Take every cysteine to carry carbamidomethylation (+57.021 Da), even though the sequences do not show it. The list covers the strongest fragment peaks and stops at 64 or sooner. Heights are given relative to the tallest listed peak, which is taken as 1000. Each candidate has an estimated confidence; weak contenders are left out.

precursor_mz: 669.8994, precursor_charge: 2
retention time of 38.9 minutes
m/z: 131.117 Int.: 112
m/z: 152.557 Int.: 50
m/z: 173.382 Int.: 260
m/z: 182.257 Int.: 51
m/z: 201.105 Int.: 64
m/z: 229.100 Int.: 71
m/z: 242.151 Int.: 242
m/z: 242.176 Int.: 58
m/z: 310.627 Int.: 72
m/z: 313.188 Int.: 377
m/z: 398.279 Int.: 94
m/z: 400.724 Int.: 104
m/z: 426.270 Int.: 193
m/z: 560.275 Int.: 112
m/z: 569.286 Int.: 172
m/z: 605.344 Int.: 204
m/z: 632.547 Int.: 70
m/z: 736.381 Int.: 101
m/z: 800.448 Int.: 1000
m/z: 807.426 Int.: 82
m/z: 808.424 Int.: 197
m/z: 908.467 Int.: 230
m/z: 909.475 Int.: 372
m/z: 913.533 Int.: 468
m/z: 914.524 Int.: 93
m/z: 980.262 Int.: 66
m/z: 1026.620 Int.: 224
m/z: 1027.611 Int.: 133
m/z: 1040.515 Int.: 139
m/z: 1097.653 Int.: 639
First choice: LQAILPQGVMLR 90%
PTMs: none
Chemical formula: C60H107N17O15S
Precursor error: -0.8 ppm
Source protein: tRNA pseudouridine synthase A (truA, A0A0D8FX01)
Position in protein: 93-104
Assigned peaks: b2 242.151 | b3 313.188 | a4 398.279 | y7^2 400.724 | b4 426.270 | y7 800.448 | y8 913.533 | y9 1026.620 | y10 1097.653
Probable second peptide in the scan: LSPMTAMPSFVR (2+), giving y5 605.344 | y6 736.381 | y7 807.426 | y8 908.467

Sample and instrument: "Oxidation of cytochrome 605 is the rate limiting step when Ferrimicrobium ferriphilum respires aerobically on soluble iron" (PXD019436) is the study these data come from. The sample comes from Ferrimicrobium acidiphilum DSM 19497. Sample details: strain: DSM 19497; material: cells. Protease used: trypsin. How were the spectra acquired? On Orbitrap Fusion, using HCD.